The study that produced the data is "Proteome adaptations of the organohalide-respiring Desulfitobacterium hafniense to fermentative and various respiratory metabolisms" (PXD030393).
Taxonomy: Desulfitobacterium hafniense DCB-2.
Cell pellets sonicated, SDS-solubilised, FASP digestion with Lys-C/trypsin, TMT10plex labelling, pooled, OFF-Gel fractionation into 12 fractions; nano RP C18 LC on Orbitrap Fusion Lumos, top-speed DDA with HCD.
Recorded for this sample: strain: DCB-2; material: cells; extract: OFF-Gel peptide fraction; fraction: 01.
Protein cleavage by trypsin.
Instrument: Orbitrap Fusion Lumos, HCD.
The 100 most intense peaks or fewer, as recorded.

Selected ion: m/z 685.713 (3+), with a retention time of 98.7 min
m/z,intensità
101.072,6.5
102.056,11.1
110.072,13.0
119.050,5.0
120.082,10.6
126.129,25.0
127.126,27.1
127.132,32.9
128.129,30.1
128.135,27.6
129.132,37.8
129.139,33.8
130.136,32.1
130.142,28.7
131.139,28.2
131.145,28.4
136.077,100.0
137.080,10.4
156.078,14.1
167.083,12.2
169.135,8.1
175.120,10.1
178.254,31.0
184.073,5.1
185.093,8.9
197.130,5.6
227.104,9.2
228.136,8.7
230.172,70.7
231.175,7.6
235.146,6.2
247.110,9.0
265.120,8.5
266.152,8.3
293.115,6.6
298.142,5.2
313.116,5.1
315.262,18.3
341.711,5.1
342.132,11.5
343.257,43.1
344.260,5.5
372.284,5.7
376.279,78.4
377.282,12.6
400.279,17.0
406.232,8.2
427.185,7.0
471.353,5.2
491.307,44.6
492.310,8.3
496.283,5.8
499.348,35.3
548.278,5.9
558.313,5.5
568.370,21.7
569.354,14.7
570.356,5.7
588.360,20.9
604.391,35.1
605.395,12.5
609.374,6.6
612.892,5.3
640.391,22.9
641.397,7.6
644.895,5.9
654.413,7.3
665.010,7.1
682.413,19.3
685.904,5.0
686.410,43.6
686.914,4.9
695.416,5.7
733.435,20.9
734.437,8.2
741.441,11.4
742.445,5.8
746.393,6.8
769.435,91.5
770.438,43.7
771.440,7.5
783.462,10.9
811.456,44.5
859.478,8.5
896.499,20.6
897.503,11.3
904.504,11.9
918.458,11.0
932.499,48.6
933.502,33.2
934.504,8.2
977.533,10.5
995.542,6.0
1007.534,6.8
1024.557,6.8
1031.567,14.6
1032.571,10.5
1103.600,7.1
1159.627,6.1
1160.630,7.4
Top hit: (tmt)-IPEAEYVQYEIDK(tmt)
How sure: 0.99
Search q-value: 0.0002
From protein: Metal-dependent carboxypeptidase (Dhaf_2889, B8FXJ3)
Protein's organism: Desulfitobacterium hafniense
Measured neutral mass: 2054.117 Da
Matched peaks:
ion	m/z
imm(Y)	136.077
b5	769.435
y1	376.279
tag ion	230.172
b6	932.499
y2	491.307
b5 13C	770.438
b1	343.257
reporter ion	129.132
y3	604.391
reporter ion	129.139
b6 13C	933.502
reporter ion	127.132
reporter ion	130.136
reporter ion	128.129
reporter ion	130.142
reporter ion	131.145
reporter ion	131.139
reporter ion	128.135
reporter ion	127.126
reporter ion	126.129
b4	640.391
y4	733.435
y5	896.499
a1	315.262
b3	569.354
b7	1031.567
y1 13C	377.282
y3 13C	605.395
a6	904.504
a5	741.441
y5 13C	897.503
imm(E)	102.056
b7 13C	1032.571
imm(Y) 13C	137.080
int PE	227.104
int VQ	228.136
int EY-CO	265.120
y2 13C	492.310
y4 13C	734.437
b6 13C2	934.504
tag ion 13C	231.175
b4 13C	641.397
b5 13C2	771.440
b8 13C	1160.630
int PEAE	427.185
y6	1024.557
y6-NH3	1007.534
int EY	293.115
imm(Q)	101.072
b8	1159.627
a5 13C	742.445
b3 13C	570.356
b1 13C	344.260
int PEA	298.142